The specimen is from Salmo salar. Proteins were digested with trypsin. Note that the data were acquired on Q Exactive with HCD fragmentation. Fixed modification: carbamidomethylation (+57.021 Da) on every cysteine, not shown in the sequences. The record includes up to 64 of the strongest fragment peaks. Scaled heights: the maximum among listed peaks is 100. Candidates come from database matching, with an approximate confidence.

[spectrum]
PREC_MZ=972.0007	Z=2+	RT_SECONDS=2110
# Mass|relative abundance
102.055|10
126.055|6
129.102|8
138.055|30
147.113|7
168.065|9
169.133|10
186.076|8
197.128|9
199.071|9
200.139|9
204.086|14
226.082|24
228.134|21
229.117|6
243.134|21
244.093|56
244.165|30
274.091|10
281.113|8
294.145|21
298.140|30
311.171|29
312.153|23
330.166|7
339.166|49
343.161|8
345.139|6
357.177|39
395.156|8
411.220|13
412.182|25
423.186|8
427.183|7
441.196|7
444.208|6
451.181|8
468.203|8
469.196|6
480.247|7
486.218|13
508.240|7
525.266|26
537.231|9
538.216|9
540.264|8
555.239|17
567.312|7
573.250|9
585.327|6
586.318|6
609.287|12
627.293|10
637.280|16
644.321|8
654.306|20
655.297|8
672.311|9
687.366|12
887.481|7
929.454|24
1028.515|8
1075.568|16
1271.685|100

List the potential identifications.
  ENLESVPVSTTVTQDVPK (confidence 99%)

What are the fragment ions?
* 147.113 = y1 +K
* 244.165 = y2 +P
* 586.318 = y5 +QDV
* 687.366 = y6 +T
* 887.481 = y8 +TV
* 1075.568 = y10 +ST
* 1271.685 = y12 +PV
* 244.093 = b2 +EN
* 357.177 = b3 +L
* 486.218 = b4 +E
* 573.250 = b5 +S
* 129.102 = y1-18
* 226.082 = b2-18
* 339.166 = b3-18
* 469.196 = b4-17
* 555.239 = b5-18
* 654.306 = b6-18
* 655.297 = b6-17
* 102.055 = a1
* 169.133 = internal-VP-28
* 197.128 = internal-VP
* 200.139 = internal-NL-28
* 228.134 = internal-NL
* 243.134 = internal-LE
* 312.153 = internal-DVP
* 330.166 = internal-LES
* 343.161 = internal-QDV
* 345.139 = internal-TQD
* 444.208 = internal-NLES
* 585.327 = internal-PVSTTV